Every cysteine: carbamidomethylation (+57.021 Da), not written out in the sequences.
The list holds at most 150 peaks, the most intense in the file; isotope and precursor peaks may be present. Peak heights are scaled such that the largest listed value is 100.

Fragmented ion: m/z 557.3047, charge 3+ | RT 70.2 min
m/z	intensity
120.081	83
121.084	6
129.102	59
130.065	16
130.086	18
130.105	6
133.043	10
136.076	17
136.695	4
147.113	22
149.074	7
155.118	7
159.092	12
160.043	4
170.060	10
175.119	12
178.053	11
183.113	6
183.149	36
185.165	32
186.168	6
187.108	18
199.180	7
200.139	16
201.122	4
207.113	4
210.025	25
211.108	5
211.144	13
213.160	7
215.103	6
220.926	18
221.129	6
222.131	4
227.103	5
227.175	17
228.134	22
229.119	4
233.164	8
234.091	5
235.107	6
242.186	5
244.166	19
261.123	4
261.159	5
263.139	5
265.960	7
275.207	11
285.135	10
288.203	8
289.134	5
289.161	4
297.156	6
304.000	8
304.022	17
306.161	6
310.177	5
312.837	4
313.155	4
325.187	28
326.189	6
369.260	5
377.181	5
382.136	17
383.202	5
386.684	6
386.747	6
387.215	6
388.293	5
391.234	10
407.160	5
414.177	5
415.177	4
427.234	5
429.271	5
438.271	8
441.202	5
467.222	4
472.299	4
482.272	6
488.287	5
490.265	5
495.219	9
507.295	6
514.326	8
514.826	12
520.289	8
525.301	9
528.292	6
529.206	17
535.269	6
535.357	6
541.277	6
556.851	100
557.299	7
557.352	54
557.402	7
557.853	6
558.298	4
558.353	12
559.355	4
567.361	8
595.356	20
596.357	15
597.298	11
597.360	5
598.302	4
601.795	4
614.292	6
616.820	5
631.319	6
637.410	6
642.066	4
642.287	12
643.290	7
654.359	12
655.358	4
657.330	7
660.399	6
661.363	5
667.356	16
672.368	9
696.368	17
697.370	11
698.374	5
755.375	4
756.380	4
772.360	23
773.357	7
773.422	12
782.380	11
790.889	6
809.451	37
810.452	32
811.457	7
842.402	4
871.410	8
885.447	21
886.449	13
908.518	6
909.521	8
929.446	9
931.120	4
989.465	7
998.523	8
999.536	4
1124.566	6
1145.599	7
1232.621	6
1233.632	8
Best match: PLNLSFLLDEHFPK, probability 99%
Monoisotopic mass: 1668.8875 Da
Precursor mass error: +2.8 ppm
Bonds covered: 12 of 13
Measured neutral mass: 1668.892 Da
Stretches of unproven order: P1-L2
Fragment matches: immonium F 120.081 | immonium F M+1 121.084 | y1-H2O 129.102 | y1-NH3 130.086 | y1-H2O M+1 130.105 | y1 147.113 | a2 183.149 | b2 211.144 | y2 244.166 | b3 325.187 | b3 M+1 326.189 | internal DEH 382.136 | y6++ 386.684 | y3 391.234 | internal EHF 414.177 | b4 438.271 | internal LDEH 495.219 | b5-H2O 507.295 | b5 525.301 | y4 528.292 | internal DEHF 529.206 | precursor+++ 557.299 | y10++ 616.820 | b6-H2O 654.359 | b6-H2O M+1 655.358 | y5 657.330 | b6 672.368 | y6 772.360 | y6 M+1 773.357 | y7 885.447 | y7 M+1 886.449 | y8 998.523 | y8 M+1 999.536 | y9 1145.599 | y10 1232.621 | y10 M+1 1233.632

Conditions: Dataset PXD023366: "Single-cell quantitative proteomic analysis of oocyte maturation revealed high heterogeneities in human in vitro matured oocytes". The sample analysed here came from Homo sapiens. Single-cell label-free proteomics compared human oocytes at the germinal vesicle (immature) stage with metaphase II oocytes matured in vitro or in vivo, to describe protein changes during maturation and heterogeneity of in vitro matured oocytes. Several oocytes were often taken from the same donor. The protease used was trypsin. Setup: Q Exactive HF, HCD.